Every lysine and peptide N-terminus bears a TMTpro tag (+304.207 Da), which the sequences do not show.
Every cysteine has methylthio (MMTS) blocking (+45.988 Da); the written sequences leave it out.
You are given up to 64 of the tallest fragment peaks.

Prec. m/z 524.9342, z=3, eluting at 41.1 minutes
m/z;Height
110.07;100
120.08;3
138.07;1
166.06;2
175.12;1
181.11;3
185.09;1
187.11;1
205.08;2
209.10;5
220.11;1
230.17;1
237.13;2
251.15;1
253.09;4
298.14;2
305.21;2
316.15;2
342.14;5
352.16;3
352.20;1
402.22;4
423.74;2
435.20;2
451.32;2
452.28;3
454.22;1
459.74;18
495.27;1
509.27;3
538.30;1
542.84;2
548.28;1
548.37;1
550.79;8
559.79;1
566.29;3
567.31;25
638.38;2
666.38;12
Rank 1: FDVHDVTLHAD
Certainty: near certain
Lower-ranked matches: -
Theoretical neutral mass: 1571.7905 Da | Precursor error: -6.2 ppm | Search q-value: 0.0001 | Protein match: Elongation factor 2 (EEF2, P13639) | Protein positions: 702-712 | Protein's organism: Homo sapiens
Peaks accounted for: imm H = 110.07, imm F = 120.08, HA-CO internal = 181.11, y2 = 205.08, HA internal = 209.10, VH internal = 237.13, LH internal = 251.15, HD internal = 253.09, DVT-H2O internal = 298.14, cleaved tag = 305.21, DVT internal = 316.15, y3 = 342.14, DVH internal = 352.16, TLH internal = 352.20, b4++ = 402.22, b1 = 452.28, y8++ = 454.22, b5++ = 459.74, b6++ = 509.27, b7-H2O++ = 550.79, b7++ = 559.79, b2 = 567.31, a3 = 638.38, b3 = 666.38

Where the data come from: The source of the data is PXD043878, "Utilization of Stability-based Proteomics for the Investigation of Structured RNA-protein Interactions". The material is from Homo sapiens. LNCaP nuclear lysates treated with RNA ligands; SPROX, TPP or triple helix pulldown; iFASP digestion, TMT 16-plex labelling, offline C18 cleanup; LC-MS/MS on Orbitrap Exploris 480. Conditions of this sample: strain: LNCaP; material: nuclear lysate. The peptides result from digestion with trypsin. For these measurements the instrument was Orbitrap Exploris 480 and fragmentation was done by HCD.